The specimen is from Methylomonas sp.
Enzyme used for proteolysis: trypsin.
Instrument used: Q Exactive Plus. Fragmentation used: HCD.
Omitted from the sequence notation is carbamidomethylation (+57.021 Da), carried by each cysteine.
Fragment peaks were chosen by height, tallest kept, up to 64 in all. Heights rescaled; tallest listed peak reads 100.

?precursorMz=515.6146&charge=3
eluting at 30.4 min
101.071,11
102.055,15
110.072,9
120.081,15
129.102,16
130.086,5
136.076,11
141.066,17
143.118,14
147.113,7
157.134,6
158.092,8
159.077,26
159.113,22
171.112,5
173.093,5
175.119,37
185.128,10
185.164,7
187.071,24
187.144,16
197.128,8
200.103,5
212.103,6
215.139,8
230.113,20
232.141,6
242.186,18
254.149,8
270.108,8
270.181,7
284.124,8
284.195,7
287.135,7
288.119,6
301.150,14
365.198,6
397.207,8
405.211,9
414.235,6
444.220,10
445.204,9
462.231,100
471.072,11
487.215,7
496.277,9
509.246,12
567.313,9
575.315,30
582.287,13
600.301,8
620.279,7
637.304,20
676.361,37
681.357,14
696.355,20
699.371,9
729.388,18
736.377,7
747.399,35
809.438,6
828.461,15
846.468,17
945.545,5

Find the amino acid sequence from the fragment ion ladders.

The neutral mass calculated from the precursor m/z 515.6146 and charge 3+ is 1543.822 Da.

y ladder (C-terminus first), start = water + proton (19.018):
y1 175.119: +156.101 = R
y3 405.211: +230.092 = a gap (could be E + T, or M + V, in either order)
y4 462.231: +57.020 = G
y5 575.315: +113.084 = L/I
y6 676.361: +101.046 = T
y7 747.399: +71.038 = A
y8 846.468: +99.069 = V
y9 945.545: +99.077 = V
From the last y ion to the whole peptide (MH+): 599.28 = residues not identified by this step

b ions, from the N-terminus, starting at a proton (1.007):
b? 187.071: +186.064 = a gap (could be W, or A + D, or E + G, in either order)
b? 288.119: +101.048 = T
b? 487.215: +199.096 = a gap (could be A + Q, in either order)
b? 600.301: +113.086 = L/I
b? 699.371: +99.070 = V

The steps fix {186.064}T{199.096}LVVATLG{230.092}R, where a mass stands for residues that they leave open. Each L may be isoleucine.

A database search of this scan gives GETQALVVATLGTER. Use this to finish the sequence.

- GE: calculated 186.064, observed 186.064
- QA: calculated 199.096, observed 199.096
- TE: calculated 230.090, observed 230.092
The peptide's calculated mass is 1543.821 Da.

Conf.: very high, 99%
What each peak is:
| m/z | ion |
|---|---|
| 175.119 | y1 |
| 405.211 | y3 |
| 462.231 | y4 |
| 575.315 | y5 |
| 676.361 | y6 |
| 747.399 | y7 |
| 846.468 | y8 |
| 945.545 | y9 |
| 187.071 | b2 |
| 288.119 | b3 |
| 487.215 | b5 |
| 600.301 | b6 |
| 699.371 | b7 |
| 158.092 | y1-NH3 |
| 287.135 | y2-NH3 |
| 444.220 | y4-H2O |
| 445.204 | y4-NH3 |
| 729.388 | y7-H2O |
| 365.198 | y7-H2O^2+ |
| 828.461 | y8-H2O |
| 270.108 | b3-H2O |
| 582.287 | b6-H2O |
| 681.357 | b7-H2O |
| 159.077 | a2 |
| 143.118 | internal-VA-CO |
| 157.134 | internal-AL-CO |
| 171.112 | internal-VA |
| 173.093 | internal-AT |
| 185.128 | internal-AL |
| 187.144 | internal-TL-CO |
| 197.128 | internal-TL-H2O |
| 200.103 | internal-QA |
| 212.103 | internal-TQ-H2O |
| 215.139 | internal-TL |
| 230.113 | internal-TQ |
| 270.181 | internal-VVA |
| 284.195 | internal-ALV |
| 301.150 | internal-TQA |
| 414.235 | internal-TQAL |
| 101.071 | immonium Q |
| 102.055 | immonium E |